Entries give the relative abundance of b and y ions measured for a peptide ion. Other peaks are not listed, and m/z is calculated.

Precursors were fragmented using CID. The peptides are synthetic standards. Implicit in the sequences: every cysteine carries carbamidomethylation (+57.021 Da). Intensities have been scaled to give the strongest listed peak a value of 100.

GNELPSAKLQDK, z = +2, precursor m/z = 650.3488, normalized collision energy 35
262.140 3 y2
301.114 20 b3
390.198 5 y3
395.227 2 y7++
414.198 8 b4
443.753 5 y8++
455.753 3 b9++
500.295 13 y9++
503.282 9 y4
511.251 1 b5
519.783 10 b10++
564.817 8 y10++
577.296 4 b11++
598.283 2 b6
621.838 6 y11++
631.377 10 y5
669.320 3 b7
702.414 3 y6
789.446 6 y7
797.415 3 b8
886.499 100 y8
910.499 14 b9
999.583 6 y9
1038.558 3 b10
1128.626 2 y10
1153.585 8 b11

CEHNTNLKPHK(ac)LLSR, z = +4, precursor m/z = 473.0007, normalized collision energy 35
175.119 5 y1
188.121 1 y3++
214.073 2 b3++
244.663 5 y4++
262.151 17 y2
271.095 3 b4++
290.081 13 b2
298.184 4 y7+++
321.619 7 b5++
329.716 30 y5++
333.156 2 b8+++
365.506 1 b9+++
375.235 52 y3
378.640 14 b6++
398.245 14 y6++
411.193 11 b10+++
416.591 6 y10+++
427.139 15 b3
435.182 5 b7++
446.772 59 y7++
450.273 18 y11+++
467.895 8 b11+++
488.319 66 y4
499.230 4 b8++
505.589 12 b12+++
510.819 24 y8++
533.974 100 y13+++
541.182 4 b4
543.284 9 b13+++
547.756 2 b9++
567.361 25 y9++
572.295 4 b14+++
576.988 8 y14+++
616.285 69 b10++
624.383 56 y10++
642.230 5 b5
658.425 17 y5
674.907 10 y11++
701.338 10 b11++
731.928 6 y12++
756.273 7 b6
757.880 5 b12++
795.484 2 y6
800.458 2 y13++
869.357 5 b7
892.536 7 y7

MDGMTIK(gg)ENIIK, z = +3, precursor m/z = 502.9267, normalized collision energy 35
147.113 3 y1
187.144 2 y3++
244.166 2 y4++
247.075 15 b2
260.197 9 y2
304.096 3 b3
308.687 1 y5++
373.281 4 y3
429.756 57 y6++
435.137 3 b4
446.207 6 b7++
486.298 16 y7++
487.324 35 y4
510.728 3 b8++
536.184 4 b5
536.822 18 y8++
567.750 3 b9++
602.342 17 y9++
616.366 29 y5
624.292 11 b10++
630.853 100 y10++
649.268 9 b6
680.834 8 b11++
688.366 99 y11++
858.504 10 y6
971.588 1 y7
1072.636 1 y8

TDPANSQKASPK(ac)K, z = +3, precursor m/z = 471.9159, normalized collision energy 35
217.082 11 b2
550.807 1 y10++
599.333 100 y11++
656.846 1 y12++

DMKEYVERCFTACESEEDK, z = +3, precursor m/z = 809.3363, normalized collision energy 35
260.616 2 y4++
262.140 4 y2
368.653 1 y6++
375.170 2 b3
383.676 2 b6++
391.182 3 y3
484.187 3 y8++
504.212 8 b4
520.225 3 y4
526.247 3 b8++
534.711 2 y9++
606.263 3 b9++
607.257 12 y5
608.245 8 y10++
667.276 6 b5
679.797 11 b10++
688.261 5 y11++
730.321 14 b11++
736.300 16 y6
766.344 32 b6
830.833 19 y13++
845.855 4 b13++
880.367 28 y14++
895.387 5 b7
896.330 13 y7
910.376 10 b14++
953.892 7 b15++
961.898 89 y15++
967.367 16 y8
1018.413 13 b16++
1026.420 100 y16++
1051.488 4 b8
1068.415 14 y9
1082.935 11 b17++
1090.467 27 y17++
1140.448 11 b18++
1155.987 1 y18++
1215.483 4 y10
1358.587 3 b10
1375.514 4 y11

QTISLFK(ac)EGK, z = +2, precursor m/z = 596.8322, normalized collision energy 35
204.134 6 y2
230.114 6 b2
325.679 5 y5++
333.177 14 y3
343.198 4 b3
425.737 4 y7++
430.230 3 b4
482.279 8 y8++
503.282 48 y4
523.779 2 b9++
543.314 3 b5
650.351 100 y5
690.382 4 b6
763.435 25 y6
850.467 58 y7
860.488 3 b7
963.551 22 y8
989.530 3 b8
1046.552 3 b9
1064.599 2 y9

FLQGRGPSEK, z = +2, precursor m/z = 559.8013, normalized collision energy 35
259.134 3 y5++
261.160 23 b2
276.155 7 y2
363.187 4 y3
365.696 1 y7++
389.218 10 b3
422.227 10 b8++
429.725 66 y8++
460.240 11 y4
486.267 29 y9++
486.749 24 b9++
517.262 22 y5
602.341 23 b5
659.362 11 b6
673.363 5 y6
730.384 100 y7
843.447 28 b8
858.443 92 y8
971.527 5 y9
972.490 73 b9

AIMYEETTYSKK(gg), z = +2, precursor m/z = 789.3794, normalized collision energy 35
261.156 3 y1
316.169 6 b3
389.251 9 y2
421.224 1 y6++
476.283 25 y3
479.232 3 b4
485.746 2 y7++
550.267 2 y8++
608.275 6 b5
631.799 21 y9++
639.346 29 y4
659.305 10 b11++
697.319 100 y10++
737.317 9 b6
740.394 30 y5
753.861 39 y11++
838.365 6 b7
841.441 25 y6
939.413 4 b8
970.484 38 y7
1099.527 34 y8
1102.476 8 b9
1189.508 3 b10
1262.590 20 y9
1317.603 5 b11
1393.630 9 y10